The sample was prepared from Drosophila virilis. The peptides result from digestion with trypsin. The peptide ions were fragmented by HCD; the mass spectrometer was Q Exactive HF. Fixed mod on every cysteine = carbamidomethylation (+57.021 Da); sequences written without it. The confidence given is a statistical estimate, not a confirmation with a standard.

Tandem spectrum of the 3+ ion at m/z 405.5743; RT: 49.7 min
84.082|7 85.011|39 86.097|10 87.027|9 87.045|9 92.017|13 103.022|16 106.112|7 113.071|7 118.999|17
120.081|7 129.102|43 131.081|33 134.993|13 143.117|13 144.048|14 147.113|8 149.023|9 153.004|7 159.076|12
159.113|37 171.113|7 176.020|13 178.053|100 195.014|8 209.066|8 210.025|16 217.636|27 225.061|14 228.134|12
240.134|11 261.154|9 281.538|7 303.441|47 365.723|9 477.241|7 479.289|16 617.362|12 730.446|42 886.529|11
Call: ASVAGVIEKVNK (confident)
Modifications: none
Chemical formula: C53H95N15O17
Intensity explained: 33%
Protein: Exosome complex component RRP4 (Dvir\GJ20003, B4LLW4)
Observed mass: 1213.701 Da
What each peak is:
84.082|7(immonium K-NH3) 85.011|39(n/a) 86.097|10(immonium L/I) 87.027|9(n/a) 87.045|9(n/a) 92.017|13(n/a) 103.022|16(n/a) 106.112|7(n/a) 113.071|7(n/a) 118.999|17(n/a)
120.081|7(n/a) 129.102|43(y1-H2O) 131.081|33(y2^2) 134.993|13(n/a) 143.117|13(n/a) 144.048|14(n/a) 147.113|8(y1) 149.023|9(n/a) 153.004|7(n/a) 159.076|12(b2)
159.113|37(n/a) 171.113|7(n/a) 176.020|13(n/a) 178.053|100(n/a) 195.014|8(n/a) 209.066|8(n/a) 210.025|16(n/a) 217.636|27(n/a) 225.061|14(n/a) 228.134|12(int VAG)
240.134|11(b3-H2O) 261.154|9(y2) 281.538|7(n/a) 303.441|47(n/a) 365.723|9(y6^2) 477.241|7(n/a) 479.289|16(y9^2) 617.362|12(y5) 730.446|42(y6) 886.529|11(y8)